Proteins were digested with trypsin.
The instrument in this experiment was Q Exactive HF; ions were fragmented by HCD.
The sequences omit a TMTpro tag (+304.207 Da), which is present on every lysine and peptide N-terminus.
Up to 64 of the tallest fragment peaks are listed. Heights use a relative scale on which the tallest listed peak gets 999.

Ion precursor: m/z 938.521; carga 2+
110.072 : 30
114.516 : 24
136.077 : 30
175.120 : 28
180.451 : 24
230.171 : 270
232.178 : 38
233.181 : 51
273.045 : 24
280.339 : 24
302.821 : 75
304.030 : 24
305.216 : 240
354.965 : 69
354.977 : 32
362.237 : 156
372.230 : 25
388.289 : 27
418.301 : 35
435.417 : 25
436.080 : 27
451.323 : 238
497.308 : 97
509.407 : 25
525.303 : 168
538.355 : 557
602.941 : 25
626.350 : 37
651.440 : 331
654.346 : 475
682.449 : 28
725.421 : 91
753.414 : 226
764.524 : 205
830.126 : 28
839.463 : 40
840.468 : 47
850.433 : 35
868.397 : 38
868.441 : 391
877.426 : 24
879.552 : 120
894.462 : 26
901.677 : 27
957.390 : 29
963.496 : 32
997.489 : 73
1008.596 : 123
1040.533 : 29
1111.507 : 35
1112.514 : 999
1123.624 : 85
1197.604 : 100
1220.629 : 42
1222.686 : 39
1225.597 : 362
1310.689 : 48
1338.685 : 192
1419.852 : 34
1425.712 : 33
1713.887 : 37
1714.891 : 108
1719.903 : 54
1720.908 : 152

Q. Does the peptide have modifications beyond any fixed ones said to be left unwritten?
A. Negative.

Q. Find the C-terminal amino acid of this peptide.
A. Lysine (K).

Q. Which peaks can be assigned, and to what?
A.
451.323	y1 +K
538.355	y2 +S
651.440	y3 +I
764.524	y4 +I
879.552	y5 +D
1008.596	y6 +E
1123.624	y7 +D
1222.686	y8 +V
362.237	b1 +G
525.303	b2 +Y
654.346	b3 +E
753.414	b4 +V
868.441	b5 +D
997.489	b6 +E
1112.514	b7 +D
1225.597	b8 +I
1338.685	b9 +I
1425.712	b10 +S
850.433	b5-H2O
497.308	a2
626.350	a3
725.421	a4
1197.604	a8
1310.689	a9
136.077	immonium Y
305.216	tag ion

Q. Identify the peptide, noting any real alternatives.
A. GYEVDEDIISK (99%)

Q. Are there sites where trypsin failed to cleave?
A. It has none.

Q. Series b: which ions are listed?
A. b1, b2, b3, b4, b5, b6, b7, b8, b9 and b10.